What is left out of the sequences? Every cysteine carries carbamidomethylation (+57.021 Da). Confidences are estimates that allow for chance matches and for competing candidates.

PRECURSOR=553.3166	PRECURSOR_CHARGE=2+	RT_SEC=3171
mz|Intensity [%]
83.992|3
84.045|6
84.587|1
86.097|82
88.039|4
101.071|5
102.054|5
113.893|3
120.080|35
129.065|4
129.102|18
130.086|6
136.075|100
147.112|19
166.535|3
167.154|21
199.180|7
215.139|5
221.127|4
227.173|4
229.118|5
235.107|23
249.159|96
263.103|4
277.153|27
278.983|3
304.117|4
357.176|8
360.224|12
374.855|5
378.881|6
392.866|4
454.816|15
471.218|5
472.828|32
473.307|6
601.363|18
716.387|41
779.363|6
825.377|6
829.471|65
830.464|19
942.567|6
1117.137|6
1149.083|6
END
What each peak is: [(84.045, "immonium Q-NH3"), (86.097, "immonium L/I"), (88.039, "immonium D"), (101.071, "immonium Q"), (129.102, "y1-H2O"), (130.086, "y1-NH3"), (136.075, "immonium Y"), (147.112, "y1"), (199.180, "internal-LI-CO"), (227.173, "internal-LI"), (229.118, "internal-ID"), (249.159, "a2"), (277.153, "b2"), (357.176, "internal-IDQ"), (360.224, "y3"), (471.218, "internal-DQIN"), (473.307, "y4"), (601.363, "y5"), (716.387, "y6"), (829.471, "y7"), (942.567, "y8")]
Candidates:
1. YLIDQINVK: 99%
Monoisotopic mass: 1104.6179 Da | Explained intensity: 71% | Backbone bonds with an ion: 7 of 8 | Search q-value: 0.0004 | Observed mass: 1104.619 Da | Stretches of unproven order: N7-V8

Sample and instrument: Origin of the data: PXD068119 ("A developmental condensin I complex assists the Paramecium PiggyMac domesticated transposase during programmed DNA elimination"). Sample: Paramecium tetraurelia. The study asks how the Paramecium PiggyMac (Pgm) domesticated transposase and its PgmL partners are targeted during programmed DNA elimination. Proximity labelling proteomes of Pgm and PgmL4a revealed condensin I subunits, and immunoprecipitations of a developmental condensin tested its physical links to the cleavage machinery. Proteins were subjected to digestion with trypsin. Acquisition instrument: timsTOF Pro 2.